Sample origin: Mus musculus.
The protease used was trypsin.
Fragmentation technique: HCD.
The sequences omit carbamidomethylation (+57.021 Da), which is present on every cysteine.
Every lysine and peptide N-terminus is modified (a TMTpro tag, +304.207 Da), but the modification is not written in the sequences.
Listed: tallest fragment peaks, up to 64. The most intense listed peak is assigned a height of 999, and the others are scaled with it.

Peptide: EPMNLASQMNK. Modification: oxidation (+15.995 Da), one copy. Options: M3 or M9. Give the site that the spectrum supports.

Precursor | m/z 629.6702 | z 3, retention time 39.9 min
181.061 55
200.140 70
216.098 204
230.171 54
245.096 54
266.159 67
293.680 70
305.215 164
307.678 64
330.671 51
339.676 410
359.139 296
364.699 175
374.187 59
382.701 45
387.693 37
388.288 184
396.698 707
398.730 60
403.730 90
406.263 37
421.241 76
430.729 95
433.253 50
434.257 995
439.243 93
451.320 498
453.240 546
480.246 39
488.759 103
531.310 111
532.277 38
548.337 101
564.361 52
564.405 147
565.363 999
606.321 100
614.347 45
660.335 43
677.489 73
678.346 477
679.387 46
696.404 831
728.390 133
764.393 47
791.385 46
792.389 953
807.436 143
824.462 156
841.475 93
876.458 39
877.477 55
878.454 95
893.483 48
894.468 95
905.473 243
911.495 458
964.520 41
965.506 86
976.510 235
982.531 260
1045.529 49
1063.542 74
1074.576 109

Putting the modification on M3 matches b3 at 678.346, y3 at 696.404 and b4 at 792.389; putting it on M9 does not. Assigned site M3: EPM[+15.9949]NLASQMNK.

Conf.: secure
Fragment matches: int. SQ = 216.098 | int. PM[+15.9949] = 245.096 | intact tag = 305.215 | int. PM[+15.9949]N = 359.139 | a1 = 406.263 | b1 = 434.257 | y1 = 451.320 | b2 = 531.310 | y2-NH3 = 548.337 | y2 = 565.363 | b3-CH4SO = 614.347 | b3-H2O = 660.335 | b3 = 678.346 | y3 = 696.404 | b4-CH4SO = 728.390 | a4 = 764.393 | b4 = 792.389 | y4-NH3 = 807.436 | y4 = 824.462 | b5-CH4SO = 841.475 | a5 = 877.477 | y5-H2O = 893.483 | y5-NH3 = 894.468 | b5 = 905.473 | y5 = 911.495 | y6-H2O = 964.520 | y6-NH3 = 965.506 | b6 = 976.510 | y6 = 982.531 | b7-H2O = 1045.529 | b7 = 1063.542